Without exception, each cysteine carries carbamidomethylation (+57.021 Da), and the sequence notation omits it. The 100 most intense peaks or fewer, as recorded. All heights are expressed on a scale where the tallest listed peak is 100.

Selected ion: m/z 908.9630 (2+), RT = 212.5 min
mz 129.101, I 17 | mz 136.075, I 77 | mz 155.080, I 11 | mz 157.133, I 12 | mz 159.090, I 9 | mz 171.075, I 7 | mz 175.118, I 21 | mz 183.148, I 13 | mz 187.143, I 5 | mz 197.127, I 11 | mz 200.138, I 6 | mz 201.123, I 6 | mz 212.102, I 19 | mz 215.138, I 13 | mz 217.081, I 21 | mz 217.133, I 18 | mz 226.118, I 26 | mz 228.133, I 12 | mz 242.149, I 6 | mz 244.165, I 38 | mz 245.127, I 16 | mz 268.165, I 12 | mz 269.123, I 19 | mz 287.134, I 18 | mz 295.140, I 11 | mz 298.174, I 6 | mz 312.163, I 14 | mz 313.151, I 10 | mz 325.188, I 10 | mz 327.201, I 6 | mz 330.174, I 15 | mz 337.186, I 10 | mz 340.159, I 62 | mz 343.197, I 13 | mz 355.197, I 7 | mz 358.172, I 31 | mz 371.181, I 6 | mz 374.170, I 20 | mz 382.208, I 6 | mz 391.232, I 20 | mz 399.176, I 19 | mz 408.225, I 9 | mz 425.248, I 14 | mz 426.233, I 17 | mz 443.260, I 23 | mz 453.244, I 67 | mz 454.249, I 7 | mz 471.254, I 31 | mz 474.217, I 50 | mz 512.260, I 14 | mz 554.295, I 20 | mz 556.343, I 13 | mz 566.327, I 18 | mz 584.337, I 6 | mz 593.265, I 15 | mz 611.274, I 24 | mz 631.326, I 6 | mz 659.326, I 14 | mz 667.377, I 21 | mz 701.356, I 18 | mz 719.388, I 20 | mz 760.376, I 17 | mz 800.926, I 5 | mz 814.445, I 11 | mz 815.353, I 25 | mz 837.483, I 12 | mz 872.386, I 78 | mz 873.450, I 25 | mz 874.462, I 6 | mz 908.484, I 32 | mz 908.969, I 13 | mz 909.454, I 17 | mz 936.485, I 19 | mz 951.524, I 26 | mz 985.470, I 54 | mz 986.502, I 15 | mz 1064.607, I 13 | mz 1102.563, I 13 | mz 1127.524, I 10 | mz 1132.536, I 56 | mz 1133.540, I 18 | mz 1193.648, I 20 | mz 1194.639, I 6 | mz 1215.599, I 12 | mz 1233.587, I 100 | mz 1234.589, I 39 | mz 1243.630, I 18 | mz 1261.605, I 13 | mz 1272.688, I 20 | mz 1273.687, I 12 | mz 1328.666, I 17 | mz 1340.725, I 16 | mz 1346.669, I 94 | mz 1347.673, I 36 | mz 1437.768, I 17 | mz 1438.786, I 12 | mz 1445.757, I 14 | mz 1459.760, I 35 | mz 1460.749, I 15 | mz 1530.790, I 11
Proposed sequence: TDYPFEINGILYFPK
Match confidence: confident
Close rivals: nothing close
Error: +1.7 ppm | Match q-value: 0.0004 | Precursor neutral mass: 1815.911 Da
Annotation:
y1-H2O 129.101
imm(Y) 136.075
b2 217.081
y2 244.165
internal PFE 374.170
y3 391.232
y4 554.295
y5 667.377
y12 2+ 719.388
y13 2+ 800.926
y7 837.483
y8 951.524
y9 1064.607
b10-H2O 1132.536
b10-H2O isotope 1133.540
y10 1193.648
y11 1340.725
y12 1437.768

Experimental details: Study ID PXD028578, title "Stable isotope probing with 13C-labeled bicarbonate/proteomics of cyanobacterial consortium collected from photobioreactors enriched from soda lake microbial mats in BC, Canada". Taxonomy: Phormidium sp. OSCR. Stable isotope probing with 13C-bicarbonate combined with metaproteomics was used to follow carbon transfer from the cyanobacterium Candidatus Phormidium alkaliphilum to heterotrophic members of an alkaliphilic soda-lake consortium. Cultures from a stirred photobioreactor received 2% 13C bicarbonate under a 16:8 h light:dark cycle. Samples were taken initially and at the end of each day and night over two days. Sample conditions: material: cell pellet; treatment: 13C-bicarbonate (2% 13C); setting: stirred photobioreactor, 16:8 h light:dark. Proteins were digested with trypsin. Precursors were fragmented using HCD; instrument: Q Exactive.